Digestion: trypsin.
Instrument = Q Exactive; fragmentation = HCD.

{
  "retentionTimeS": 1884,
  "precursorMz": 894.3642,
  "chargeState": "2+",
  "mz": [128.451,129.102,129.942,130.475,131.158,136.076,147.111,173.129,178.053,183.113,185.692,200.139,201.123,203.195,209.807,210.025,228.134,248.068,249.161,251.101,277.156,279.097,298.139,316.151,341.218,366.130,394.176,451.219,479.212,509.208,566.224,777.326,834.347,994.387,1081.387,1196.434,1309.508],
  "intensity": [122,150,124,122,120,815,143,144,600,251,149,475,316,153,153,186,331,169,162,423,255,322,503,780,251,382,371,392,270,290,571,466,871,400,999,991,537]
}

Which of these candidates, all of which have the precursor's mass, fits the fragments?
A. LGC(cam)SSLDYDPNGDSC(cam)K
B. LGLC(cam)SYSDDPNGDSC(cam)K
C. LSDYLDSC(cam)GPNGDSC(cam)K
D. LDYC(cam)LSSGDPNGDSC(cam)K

C, LSDYLDSC(cam)GPNGDSC(cam)K.

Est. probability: 0.99
Marked peaks: 129.102 (y1-H2O), 136.076 (Y immonium), 147.111 (y1), 173.129 (a2), 183.113 (b2-H2O), 201.123 (b2), 248.068 (internal SC(cam)), 249.161 (internal YL-CO), 251.101 (internal DY-CO), 277.156 (internal YL), 279.097 (internal DY), 298.139 (b3-H2O), 316.151 (b3), 366.130 (internal SDY), 394.176 (y3), 451.219 (a4), 479.212 (b4), 509.208 (y4), 566.224 (y5), 777.326 (y7), 834.347 (y8), 994.387 (y9), 1081.387 (y10), 1196.434 (y11), 1309.508 (y12)